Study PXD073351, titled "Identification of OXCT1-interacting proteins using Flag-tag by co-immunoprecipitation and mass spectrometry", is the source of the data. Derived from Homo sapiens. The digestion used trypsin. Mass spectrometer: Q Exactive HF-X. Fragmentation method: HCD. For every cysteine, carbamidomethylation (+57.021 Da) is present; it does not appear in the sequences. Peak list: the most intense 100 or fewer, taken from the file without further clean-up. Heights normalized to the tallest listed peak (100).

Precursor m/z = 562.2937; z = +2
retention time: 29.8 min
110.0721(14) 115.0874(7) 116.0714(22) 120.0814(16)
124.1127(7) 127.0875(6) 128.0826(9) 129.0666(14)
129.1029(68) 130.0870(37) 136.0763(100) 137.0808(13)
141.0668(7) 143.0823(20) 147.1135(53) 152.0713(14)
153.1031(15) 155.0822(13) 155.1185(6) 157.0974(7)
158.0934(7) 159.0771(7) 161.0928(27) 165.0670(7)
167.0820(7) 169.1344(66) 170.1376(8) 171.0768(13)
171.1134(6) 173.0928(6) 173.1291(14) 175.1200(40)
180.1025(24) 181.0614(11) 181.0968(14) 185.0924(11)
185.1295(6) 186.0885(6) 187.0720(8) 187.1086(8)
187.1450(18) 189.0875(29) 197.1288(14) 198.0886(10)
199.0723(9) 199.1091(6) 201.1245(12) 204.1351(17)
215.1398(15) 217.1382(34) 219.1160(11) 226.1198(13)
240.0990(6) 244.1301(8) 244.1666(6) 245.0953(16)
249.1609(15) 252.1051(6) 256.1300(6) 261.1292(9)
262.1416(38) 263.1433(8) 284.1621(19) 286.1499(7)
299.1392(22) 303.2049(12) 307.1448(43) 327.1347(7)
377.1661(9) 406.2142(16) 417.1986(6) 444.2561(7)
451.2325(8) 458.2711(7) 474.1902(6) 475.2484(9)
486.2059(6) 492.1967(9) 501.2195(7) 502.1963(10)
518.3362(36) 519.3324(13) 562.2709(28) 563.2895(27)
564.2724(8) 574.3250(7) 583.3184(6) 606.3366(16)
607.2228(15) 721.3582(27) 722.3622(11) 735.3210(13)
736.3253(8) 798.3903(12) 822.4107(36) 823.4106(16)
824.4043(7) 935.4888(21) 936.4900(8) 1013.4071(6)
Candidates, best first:
- STLTDSLVCK, probability 90%
Modified residues: only the fixed ones | Monoisotopic mass: 1122.5591 Da | Intensity explained: 28% | Bonds covered: 7 of 9 | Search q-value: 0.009 | Protein match: Elongation factor 2 (EEF2, P13639) | Residues: 33-42 | Measured neutral mass: 1122.573 Da | Stretches of unproven order: S1-T2, S6-L7
Peak assignments:
147.11 → y1
307.14 → y2
406.21 → y3
606.34 → y5
721.36 → y6
822.41 → y7
935.49 → y8
189.09 → b2
129.10 → y1-H2O
130.09 → y1-NH3
171.08 → b2-H2O
284.16 → b3-H2O
161.09 → a2
417.20 → internal-LTDS
722.36 → y6 iso1
823.41 → y7 iso1
936.49 → y8 iso1